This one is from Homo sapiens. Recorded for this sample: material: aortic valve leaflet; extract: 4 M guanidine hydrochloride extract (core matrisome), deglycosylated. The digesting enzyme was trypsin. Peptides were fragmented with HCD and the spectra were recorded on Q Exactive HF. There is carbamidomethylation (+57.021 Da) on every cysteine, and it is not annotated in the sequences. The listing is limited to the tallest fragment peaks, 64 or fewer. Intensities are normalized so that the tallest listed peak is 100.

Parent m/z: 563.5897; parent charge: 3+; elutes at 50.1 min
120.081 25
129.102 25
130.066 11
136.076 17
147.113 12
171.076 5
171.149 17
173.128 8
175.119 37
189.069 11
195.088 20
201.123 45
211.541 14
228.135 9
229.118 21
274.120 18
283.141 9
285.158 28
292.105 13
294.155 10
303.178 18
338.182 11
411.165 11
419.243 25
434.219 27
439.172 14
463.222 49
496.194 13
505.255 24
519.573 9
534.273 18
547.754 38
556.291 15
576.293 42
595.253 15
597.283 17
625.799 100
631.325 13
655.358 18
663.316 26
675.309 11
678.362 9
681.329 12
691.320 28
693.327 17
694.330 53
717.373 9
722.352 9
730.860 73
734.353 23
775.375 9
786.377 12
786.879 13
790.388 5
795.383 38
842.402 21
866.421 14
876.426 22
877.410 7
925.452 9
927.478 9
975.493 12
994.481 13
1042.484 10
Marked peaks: -
Top candidate: unknown